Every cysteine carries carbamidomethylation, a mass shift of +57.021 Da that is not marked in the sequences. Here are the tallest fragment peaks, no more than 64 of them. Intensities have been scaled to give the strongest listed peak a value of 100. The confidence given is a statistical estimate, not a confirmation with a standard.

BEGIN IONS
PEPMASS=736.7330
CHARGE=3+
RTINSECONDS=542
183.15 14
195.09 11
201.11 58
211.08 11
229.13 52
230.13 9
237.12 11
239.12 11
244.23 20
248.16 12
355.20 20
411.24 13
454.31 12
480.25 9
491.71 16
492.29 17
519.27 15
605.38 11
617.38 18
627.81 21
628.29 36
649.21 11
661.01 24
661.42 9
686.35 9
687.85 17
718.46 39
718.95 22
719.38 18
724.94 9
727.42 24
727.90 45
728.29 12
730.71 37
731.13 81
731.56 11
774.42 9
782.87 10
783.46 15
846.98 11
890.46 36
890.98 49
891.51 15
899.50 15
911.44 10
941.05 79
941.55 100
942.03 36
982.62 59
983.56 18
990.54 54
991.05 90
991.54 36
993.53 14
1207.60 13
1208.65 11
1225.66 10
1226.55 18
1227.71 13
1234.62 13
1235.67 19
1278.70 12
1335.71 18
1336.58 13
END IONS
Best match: EVVTSQEPEKVPEKPVSTPK (99%)
Theoretical neutral mass: 2207.1685 Da
Explained intensity: 43%
Backbone bonds with an ion: 9 of 19
Protein: HTH marR-type domain-containing protein (Nmar_1797, A9A3Z3)
Ion assignments: 244.23 y2, 628.29 y6, 982.62 y9, 718.46 y13²⁺, 782.87 y14²⁺, 846.98 y15²⁺, 890.98 y16²⁺, 941.05 y17²⁺, 627.81 y17³⁺, 990.54 y18²⁺, 229.13 b2, 1226.55 b11, 211.08 b2-H2O, 411.24 b4-H2O, 201.11 a2, 661.01 y18³⁺ or y12-H2O²⁺, 731.13 precursor-H2O³⁺, 983.56 y9 M+1, 1227.71 b11 M+1

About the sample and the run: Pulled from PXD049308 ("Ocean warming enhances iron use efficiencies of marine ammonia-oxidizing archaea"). Sample origin: Nitrosopumilus maritimus SCM1. Cleaved with trypsin. MS/MS acquired on Orbitrap Fusion. MS2 resolution: low (0.5 m/z tolerance).